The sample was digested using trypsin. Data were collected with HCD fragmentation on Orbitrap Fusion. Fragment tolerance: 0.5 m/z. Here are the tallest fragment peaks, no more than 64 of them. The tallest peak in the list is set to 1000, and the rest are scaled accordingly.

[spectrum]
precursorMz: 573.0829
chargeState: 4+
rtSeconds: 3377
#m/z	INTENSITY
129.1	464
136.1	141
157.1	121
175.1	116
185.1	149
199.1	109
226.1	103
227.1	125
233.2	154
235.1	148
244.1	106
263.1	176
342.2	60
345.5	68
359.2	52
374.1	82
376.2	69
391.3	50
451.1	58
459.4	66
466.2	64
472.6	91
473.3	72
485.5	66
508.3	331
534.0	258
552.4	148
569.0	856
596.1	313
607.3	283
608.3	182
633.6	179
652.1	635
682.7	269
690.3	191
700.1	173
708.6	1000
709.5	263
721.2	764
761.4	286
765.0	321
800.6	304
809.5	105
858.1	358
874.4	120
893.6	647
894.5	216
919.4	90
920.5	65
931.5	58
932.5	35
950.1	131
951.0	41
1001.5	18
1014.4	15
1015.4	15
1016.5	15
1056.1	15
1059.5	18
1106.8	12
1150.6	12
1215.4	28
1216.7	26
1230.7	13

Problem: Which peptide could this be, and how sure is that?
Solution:
#1 KDFIADAILSRKPQVVGIYR [confident, 99%]

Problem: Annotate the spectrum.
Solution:
- 175.1: y1
- 451.1: y3
- 508.3: y4
- 607.3: y5
- 931.5: y8
- 466.2: y8^2
- 652.1: y11^2
- 708.6: y12^2
- 765.0: y13^2
- 800.6: y14^2
- 534.0: y14^3
- 858.1: y15^2
- 893.6: y16^2
- 596.1: y16^3
- 950.1: y17^2
- 721.2: y19^3
- 244.1: b2
- 391.3: b3
- 690.3: b6
- 761.4: b7
- 874.4: b8
- 1230.7: b11
- 157.1: y1-H2O
- 227.1: b2-NH3
- 374.1: b3-NH3
- 226.1: b2-H2O or y3^2
- 136.1: Y immonium
- 932.5: y8 13C

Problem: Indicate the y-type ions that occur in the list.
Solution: y1, y3, y4, y5, y8, y11, y12, y13, y14, y15, y16, y17 and y19.

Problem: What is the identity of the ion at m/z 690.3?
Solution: The ion b6 accounts for m/z 690.3: the first 6 residues (KDFIAD), charge 1+.

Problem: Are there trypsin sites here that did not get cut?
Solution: The number of missed sites is 2: after K1 and R11.

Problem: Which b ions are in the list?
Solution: b2, b3, b6, b7, b8 and b11.